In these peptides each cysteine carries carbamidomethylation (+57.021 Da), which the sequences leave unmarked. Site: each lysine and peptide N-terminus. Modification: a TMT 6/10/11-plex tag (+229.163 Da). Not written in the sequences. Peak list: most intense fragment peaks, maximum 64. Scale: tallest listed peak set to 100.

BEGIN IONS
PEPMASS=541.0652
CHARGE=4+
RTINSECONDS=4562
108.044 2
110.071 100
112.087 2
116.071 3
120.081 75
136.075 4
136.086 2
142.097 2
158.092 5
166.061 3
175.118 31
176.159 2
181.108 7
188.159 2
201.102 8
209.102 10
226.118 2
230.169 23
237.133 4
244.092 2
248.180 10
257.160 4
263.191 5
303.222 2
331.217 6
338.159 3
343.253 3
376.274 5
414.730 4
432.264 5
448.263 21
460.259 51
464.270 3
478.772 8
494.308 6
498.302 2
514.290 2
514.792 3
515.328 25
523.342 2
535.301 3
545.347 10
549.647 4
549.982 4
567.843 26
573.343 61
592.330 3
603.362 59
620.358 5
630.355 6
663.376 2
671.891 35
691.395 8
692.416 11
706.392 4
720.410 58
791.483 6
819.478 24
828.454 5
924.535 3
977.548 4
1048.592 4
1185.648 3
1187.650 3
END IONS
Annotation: 175.118 (y1 +R); 515.328 (y4 +QLV); 630.355 (y5 +D); 494.308 (y6^2 +K); 567.843 (y7^2 +F); 603.362 (y8^2 +A); 671.891 (y9^2 +H); 448.263 (y9^3); 331.217 (b1 +T); 460.259 (b2 +E); 573.343 (b3 +L); 720.410 (b4 +F); 819.478 (b5 +V); 478.772 (b6^2 +H); 514.290 (b7^2 +A); 549.647 (b10^3 +FKD); 592.330 (b11^3 +Q); 158.092 (y1-NH3); 257.160 (y2-NH3); 498.302 (y4-NH3); 663.376 (y9-NH3^2); 303.222 (a1); 432.264 (a2); 545.347 (a3); 692.416 (a4); 791.483 (a5); 181.108 (int HA-CO); 209.102 (int HA); 237.133 (int VH); 244.092 (int DQ); 620.358 (int FKD); 691.395 (int AFKD); 110.071 (Imm-H); 112.087 (Imm-R-NH3); 120.081 (Imm-F); 230.169 (whole tag); 514.792 (b7^2+i); 549.982 (b10^3+i)
Interpretation: TELFVHAFKDQLVR
Confidence: 0.99
Molecular formula: C95[13C]8H163N23[15N]2O25
Taxon: Mus musculus

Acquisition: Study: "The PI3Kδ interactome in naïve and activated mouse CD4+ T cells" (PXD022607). The sample was sourced from Mus musculus. The proteins were cleaved with trypsin. Spectra were recorded on Q Exactive Plus using HCD fragmentation.